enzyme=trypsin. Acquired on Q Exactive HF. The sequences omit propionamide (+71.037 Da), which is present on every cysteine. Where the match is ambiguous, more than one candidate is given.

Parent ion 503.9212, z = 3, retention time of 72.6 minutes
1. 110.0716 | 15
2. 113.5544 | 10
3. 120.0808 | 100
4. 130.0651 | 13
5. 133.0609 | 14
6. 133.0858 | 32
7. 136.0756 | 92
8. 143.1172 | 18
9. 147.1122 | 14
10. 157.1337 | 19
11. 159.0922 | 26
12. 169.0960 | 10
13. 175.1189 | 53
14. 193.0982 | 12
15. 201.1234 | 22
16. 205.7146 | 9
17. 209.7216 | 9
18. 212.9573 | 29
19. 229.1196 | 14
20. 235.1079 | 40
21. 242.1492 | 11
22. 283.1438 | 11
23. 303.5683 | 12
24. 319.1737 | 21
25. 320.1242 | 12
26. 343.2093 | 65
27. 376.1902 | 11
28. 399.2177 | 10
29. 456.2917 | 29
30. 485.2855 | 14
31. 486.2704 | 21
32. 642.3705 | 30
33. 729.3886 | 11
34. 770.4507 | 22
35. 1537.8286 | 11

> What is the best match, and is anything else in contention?
#1 LDFYQNSWLPAR, 99%

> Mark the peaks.
| m/z | ion |
|---|---|
| 120.0808 | immonium F |
| 136.0756 | immonium Y |
| 343.2093 | y(3)+ |
| 175.1189 | y(1)+ |
| 642.3705 | y(5)+ |
| 456.2917 | y(4)+ |
| 159.0922 | immonium W |
| 201.1234 | a(2)+ |
| 229.1196 | b(2)+ |
| 376.1902 | b(3)+ |
| 169.0960 | internal PA |

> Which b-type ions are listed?
b2 and b3.